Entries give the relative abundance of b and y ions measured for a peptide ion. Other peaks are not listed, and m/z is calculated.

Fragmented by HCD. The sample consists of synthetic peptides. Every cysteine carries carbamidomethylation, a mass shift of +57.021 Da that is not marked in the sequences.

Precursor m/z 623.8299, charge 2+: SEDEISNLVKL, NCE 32
132.1019/5 [y1]
217.0819/93 [b2]
260.1969/95 [y2]
332.1089/52 [b3]
359.2653/22 [y3]
461.1514/43 [b4]
472.3493/9 [y4]
574.2355/8 [b5]
586.3923/13 [y5]
661.2675/3 [b6]
673.4243/81 [y6]
775.3104/4 [b7]
786.5084/45 [y7]
888.3945/14 [b8]
915.5510/26 [y8]
987.4630/4 [b9]
1030.5779/100 [y9]
1159.6205/1 [y10]

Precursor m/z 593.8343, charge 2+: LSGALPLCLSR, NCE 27
201.1234/7 [b2]
258.1448/3 [b3]
262.1510/2 [y2]
329.1819/30 [b4]
373.2049/11 [y6++]
429.7469/5 [y7++]
442.2660/11 [b5]
535.2657/3 [y4]
648.3497/2 [y5]
745.4025/100 [y6]
858.4866/14 [y7]
929.5237/2 [y8]
986.5452/14 [y9]
1073.5771/7 [y10]

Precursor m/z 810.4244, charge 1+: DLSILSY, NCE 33
182.0812/8 [y1]
229.1183/44 [b2]
269.1132/21 [y2]
316.1503/100 [b3]
382.1973/6 [y3]
429.2344/38 [b4]
542.3184/10 [b5]
629.3505/2 [b6]